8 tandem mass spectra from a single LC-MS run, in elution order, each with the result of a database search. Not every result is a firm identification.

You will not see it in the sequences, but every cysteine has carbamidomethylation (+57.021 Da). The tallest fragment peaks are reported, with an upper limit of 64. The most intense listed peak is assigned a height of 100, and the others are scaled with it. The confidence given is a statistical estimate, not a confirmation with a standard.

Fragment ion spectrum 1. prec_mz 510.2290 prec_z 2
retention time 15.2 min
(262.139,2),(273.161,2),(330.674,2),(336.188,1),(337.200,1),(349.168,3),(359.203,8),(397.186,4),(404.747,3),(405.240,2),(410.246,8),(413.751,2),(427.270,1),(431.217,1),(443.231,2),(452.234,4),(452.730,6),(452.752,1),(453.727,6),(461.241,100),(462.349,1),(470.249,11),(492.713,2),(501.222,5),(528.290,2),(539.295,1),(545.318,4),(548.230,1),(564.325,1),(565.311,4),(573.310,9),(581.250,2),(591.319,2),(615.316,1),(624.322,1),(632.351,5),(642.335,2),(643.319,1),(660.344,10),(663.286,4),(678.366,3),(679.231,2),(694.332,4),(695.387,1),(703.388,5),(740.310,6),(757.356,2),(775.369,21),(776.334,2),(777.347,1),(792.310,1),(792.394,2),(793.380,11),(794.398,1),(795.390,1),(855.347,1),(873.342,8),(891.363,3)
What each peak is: 262.139 is y2 +DK, 349.168 is y3 +S, 679.231 is y5 +S[Phospho]Y, 792.310 is y6 +L, 873.342 is b7, 581.250 is y5-H3PO4, 694.332 is y6-H3PO4, 410.246 is b4-H3PO4, 573.310 is b5-H3PO4, 660.344 is b6-H3PO4, 740.310 is b6-H2O, 330.674 is b6-H3PO4²⁺, 775.369 is b7-H3PO4, 461.241 is precursor-H3PO4²⁺, 501.222 is precursor-H2O²⁺
ID: ARLS[Phospho]YSDK
Posterior probability: 0.90
Alternatives: ARLSYS[Phospho]DK (confidence 0.05)
Precursor error: -4.9 ppm
Matched intensity: 60%
Protein match: Protein kinase C delta type (PRKCD, Q05655)
Location: 642-649

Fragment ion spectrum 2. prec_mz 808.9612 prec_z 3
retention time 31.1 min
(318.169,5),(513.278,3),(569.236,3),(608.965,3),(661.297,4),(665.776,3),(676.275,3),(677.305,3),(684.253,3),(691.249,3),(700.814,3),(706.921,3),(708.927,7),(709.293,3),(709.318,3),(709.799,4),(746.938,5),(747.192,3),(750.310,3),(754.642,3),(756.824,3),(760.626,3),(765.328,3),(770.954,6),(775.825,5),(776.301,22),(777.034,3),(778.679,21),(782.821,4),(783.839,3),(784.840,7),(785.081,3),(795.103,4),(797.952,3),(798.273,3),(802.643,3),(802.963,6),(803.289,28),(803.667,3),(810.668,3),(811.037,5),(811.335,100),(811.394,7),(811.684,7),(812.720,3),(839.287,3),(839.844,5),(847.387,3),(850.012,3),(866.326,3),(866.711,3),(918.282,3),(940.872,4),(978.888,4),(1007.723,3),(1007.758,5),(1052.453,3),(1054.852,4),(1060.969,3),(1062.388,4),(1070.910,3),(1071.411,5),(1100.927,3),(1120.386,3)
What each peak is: 750.310 is y7, 665.776 is y12²⁺, 709.293 is y13²⁺ +S, 782.821 is y14²⁺ +F, 839.844 is y15²⁺ +N, 978.888 is y17²⁺ +YD, 1062.388 is y18²⁺ +S[Phospho], 746.938 is y19³⁺ +D, 747.192 is b5, 1070.910 is y19-H3PO4²⁺, 776.301 is precursor-H3PO4³⁺, 802.963 is precursor-H2O³⁺, 803.289 is precursor-NH3³⁺, 709.799 is y13²⁺ isotope, 1071.411 is y19-H3PO4²⁺ isotope
ID: WDS[Phospho]YDNFSGHRDDGMEDGNK
Posterior probability: 0.85
Precursor error: -5.5 ppm
Matched intensity: 26%
Protein match: Isoform 3 of Tensin-1 (TNS1, Q9HBL0-2)
Location: 367-386

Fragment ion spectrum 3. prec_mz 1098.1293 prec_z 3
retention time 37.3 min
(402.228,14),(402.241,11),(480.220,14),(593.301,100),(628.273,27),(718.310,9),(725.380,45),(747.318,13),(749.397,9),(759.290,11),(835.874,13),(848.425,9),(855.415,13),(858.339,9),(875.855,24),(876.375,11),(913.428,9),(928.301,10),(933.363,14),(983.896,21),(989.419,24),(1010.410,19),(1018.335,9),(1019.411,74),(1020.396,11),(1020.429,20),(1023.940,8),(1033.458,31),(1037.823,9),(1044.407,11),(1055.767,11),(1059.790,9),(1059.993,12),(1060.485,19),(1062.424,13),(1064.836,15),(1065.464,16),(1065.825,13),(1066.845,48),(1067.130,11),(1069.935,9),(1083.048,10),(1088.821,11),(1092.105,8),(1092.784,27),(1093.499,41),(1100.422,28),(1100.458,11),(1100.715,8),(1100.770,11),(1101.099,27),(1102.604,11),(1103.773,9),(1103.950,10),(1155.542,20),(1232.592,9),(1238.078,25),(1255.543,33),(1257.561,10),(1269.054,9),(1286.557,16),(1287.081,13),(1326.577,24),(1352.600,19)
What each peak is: 1255.543 is y11, 628.273 is y11²⁺, 1326.577 is y12 +A, 875.855 is b18²⁺, 933.363 is b19²⁺ +D, 983.896 is b20²⁺ +T, 1019.411 is b21²⁺ +A, 1010.410 is b21-H2O²⁺, 1065.464 is precursor-H3PO4³⁺
ID: GARPPAAGPGGDEDEDEEDTAPES[Phospho]ALDTSLDK
Posterior probability: 0.30
Alternatives: GARPPAAGPGGDEDEDEEDTAPESALDTS[Phospho]LDK (confidence 0.20); GARPPAAGPGGDEDEDEEDTAPESALDT[Phospho]SLDK (confidence 0.10)

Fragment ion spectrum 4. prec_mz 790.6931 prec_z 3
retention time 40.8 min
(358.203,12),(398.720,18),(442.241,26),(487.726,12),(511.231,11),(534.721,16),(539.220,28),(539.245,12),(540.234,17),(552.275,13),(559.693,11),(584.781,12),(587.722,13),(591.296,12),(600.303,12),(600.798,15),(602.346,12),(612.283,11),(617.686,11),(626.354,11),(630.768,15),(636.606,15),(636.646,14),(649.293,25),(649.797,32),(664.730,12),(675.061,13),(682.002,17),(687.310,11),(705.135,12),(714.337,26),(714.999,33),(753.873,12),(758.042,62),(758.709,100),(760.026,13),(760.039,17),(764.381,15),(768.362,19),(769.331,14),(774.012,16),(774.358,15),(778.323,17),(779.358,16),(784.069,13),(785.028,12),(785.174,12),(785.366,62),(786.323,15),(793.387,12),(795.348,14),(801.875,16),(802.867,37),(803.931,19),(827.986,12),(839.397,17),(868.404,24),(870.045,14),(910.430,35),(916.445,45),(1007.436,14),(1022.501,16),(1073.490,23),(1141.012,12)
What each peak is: 768.362 is y6, 839.397 is y7 +A, 910.430 is y8 +A, 1073.490 is y9 +Y, 916.445 is y16²⁺, 358.203 is b3 +TQK, 539.220 is b4 +T[Phospho], 584.781 is b10²⁺, 649.293 is b11²⁺ +E, 801.875 is b14²⁺ +YAA, 600.303 is b11-H3PO4²⁺, 758.042 is precursor-H3PO4³⁺, 785.028 is precursor-NH3³⁺, 649.797 is b11²⁺ isotope
ID: TQKT[Phospho]PPGLQHEYAAPADYFR
Posterior probability: 0.80
Alternatives: T[Phospho]QKTPPGLQHEYAAPADYFR (confidence 0.10)
Protein match: Nucleoporin p58/p45 (NUP58, Q9BVL2)
Location: 328-347

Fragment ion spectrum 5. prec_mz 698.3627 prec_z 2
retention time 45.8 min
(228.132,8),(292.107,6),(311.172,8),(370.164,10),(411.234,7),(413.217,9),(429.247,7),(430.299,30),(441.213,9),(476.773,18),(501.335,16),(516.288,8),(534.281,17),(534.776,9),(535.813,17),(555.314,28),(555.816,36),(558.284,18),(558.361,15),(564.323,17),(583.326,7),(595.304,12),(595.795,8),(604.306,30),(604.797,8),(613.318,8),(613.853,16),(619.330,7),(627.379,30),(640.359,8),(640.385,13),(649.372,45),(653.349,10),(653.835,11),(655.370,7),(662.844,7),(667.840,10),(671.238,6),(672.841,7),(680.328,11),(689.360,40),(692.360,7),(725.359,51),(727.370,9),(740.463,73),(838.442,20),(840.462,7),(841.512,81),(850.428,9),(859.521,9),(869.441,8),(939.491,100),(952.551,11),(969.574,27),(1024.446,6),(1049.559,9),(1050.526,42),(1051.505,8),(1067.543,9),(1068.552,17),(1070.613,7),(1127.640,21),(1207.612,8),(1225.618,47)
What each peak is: 430.299 is y4, 501.335 is y5 +A, 558.361 is y6 +G, 725.359 is y7 +S[Phospho], 838.442 is y8 +L, 939.491 is y9 +T, 1067.543 is y10 +Q, 534.281 is y10²⁺, 1225.618 is y12 +GT, 613.318 is y12²⁺, 662.844 is y13²⁺ +V, 228.132 is b3 +AVG, 558.284 is b6 +TQT, 627.379 is y7-H3PO4, 740.463 is y8-H3PO4, 841.512 is y9-H3PO4, 969.574 is y10-H3PO4, 1049.559 is y10-H2O, 1050.526 is y10-NH3, 1070.613 is y11-H3PO4, 535.813 is y11-H3PO4²⁺, 1127.640 is y12-H3PO4, 1207.612 is y12-H2O, 564.323 is y12-H3PO4²⁺, 604.306 is y12-H2O²⁺, 604.797 is y12-NH3²⁺, 613.853 is y13-H3PO4²⁺, 653.835 is y13-H2O²⁺, 311.172 is b4-H2O, 653.349 is b7-H2O, 649.372 is precursor-H3PO4²⁺, 689.360 is precursor-H2O²⁺
ID: AVGTQTLS[Phospho]GAGLLK
Posterior probability: 0.99
Precursor error: -4.4 ppm
Matched intensity: 72%
Protein match: Sorting nexin-1 (SNX1, Q13596)
Location: 273-286

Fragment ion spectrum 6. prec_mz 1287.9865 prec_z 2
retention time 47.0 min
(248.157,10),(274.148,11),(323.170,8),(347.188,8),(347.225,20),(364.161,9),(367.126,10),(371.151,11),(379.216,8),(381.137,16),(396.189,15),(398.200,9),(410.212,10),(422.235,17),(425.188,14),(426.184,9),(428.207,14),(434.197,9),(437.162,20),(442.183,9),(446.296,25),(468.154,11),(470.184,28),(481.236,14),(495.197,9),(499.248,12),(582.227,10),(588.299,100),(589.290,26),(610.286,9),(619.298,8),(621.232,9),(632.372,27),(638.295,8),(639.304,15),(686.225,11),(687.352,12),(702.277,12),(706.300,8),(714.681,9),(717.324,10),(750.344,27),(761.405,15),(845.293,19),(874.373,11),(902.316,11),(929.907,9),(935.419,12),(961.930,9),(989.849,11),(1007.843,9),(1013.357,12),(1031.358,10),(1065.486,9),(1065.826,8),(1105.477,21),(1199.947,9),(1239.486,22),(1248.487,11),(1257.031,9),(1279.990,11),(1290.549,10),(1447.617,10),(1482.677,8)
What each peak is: 248.157 is y2 +TK, 347.225 is y3 +V, 446.296 is y4 +V, 632.372 is y5 +W, 761.405 is y6 +E, 470.184 is b5, 845.293 is b8 +MED, 902.316 is b9 +G, 1031.358 is b10 +E, 874.373 is y16-H3PO4²⁺, 381.137 is b4-H2O, 1013.357 is b10-H2O
ID: GPDEAMEDGEEGS[Phospho]DDEAEWVVTK
Posterior probability: 0.90
Precursor error: -1.7 ppm
Matched intensity: 23%
Protein match: EH domain-containing protein 2 (EHD2, Q9NZN4)
Location: 426-448

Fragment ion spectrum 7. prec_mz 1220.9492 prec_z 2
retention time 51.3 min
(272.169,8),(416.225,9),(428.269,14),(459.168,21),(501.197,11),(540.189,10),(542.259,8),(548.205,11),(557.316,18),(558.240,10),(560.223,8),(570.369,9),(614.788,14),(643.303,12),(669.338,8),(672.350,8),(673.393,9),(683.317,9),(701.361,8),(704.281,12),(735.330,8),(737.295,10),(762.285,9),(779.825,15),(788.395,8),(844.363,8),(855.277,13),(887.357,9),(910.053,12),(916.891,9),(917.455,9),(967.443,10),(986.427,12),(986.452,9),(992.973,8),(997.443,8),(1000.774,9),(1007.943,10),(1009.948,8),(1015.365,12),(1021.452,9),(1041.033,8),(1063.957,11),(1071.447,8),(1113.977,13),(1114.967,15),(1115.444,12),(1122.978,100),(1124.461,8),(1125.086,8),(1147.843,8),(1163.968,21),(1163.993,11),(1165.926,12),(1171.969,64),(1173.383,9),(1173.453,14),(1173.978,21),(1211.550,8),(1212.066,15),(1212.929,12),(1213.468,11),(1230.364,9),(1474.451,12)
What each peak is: 272.169 is y2 +PR, 428.269 is y3 +R, 557.316 is y4 +E, 672.350 is y5 +D, 459.168 is b4, 558.240 is b5 +V, 1171.969 is precursor-H3PO4²⁺
ID: DDDLVEFS[Phospho]DLES[Phospho]EDDERPR
Posterior probability: 0.90
Precursor error: -6.3 ppm
Matched intensity: 17%
Protein match: Chromodomain-helicase-DNA-binding protein 8 (CHD8, Q9HCK8)
Location: 1413-1431

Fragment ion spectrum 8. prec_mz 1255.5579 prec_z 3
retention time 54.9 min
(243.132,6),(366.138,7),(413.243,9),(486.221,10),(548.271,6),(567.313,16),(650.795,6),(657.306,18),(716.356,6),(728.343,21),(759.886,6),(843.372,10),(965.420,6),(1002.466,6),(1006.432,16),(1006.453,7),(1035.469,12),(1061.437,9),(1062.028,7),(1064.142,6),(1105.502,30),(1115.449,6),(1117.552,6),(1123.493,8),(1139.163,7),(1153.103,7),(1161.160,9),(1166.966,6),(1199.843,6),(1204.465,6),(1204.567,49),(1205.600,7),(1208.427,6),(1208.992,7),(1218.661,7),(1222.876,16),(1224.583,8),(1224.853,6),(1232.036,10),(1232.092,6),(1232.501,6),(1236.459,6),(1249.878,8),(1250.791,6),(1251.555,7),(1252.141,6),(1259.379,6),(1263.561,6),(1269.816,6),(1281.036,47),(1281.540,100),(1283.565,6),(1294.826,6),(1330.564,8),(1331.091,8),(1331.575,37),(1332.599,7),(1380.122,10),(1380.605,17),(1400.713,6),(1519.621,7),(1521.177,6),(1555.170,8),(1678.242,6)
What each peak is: 567.313 is y5, 1232.501 is y21²⁺, 1281.036 is y22²⁺ +P, 1330.564 is y23²⁺ +V, 1380.122 is y24²⁺ +V, 413.243 is b4, 657.306 is b6 +DE, 728.343 is b7 +A, 843.372 is b8 +D, 1006.432 is b9 +Y, 1105.502 is b10 +V, 1204.567 is b11 +V, 1222.876 is precursor-H3PO4³⁺, 1249.878 is precursor-NH3³⁺, 1281.540 is y22²⁺ isotope
ID: GLLEDEADYVVPVEDNDENY[Phospho]IHPTESSSPPPEK
Posterior probability: 0.35
Alternatives: GLLEDEADYVVPVEDNDENYIHPTESSS[Phospho]PPPEK (confidence 0.25); GLLEDEADYVVPVEDNDENYIHPTESS[Phospho]SPPPEK (confidence 0.10); GLLEDEADYVVPVEDNDENYIHPTES[Phospho]SSPPPEK (confidence 0.10)
Protein match: B-cell linker protein (BLNK, Q8WV28)
Location: 170-202

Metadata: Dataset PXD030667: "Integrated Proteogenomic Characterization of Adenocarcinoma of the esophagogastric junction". This one is from Homo sapiens. Enzyme used for proteolysis: trypsin. MS/MS acquired on autoflex.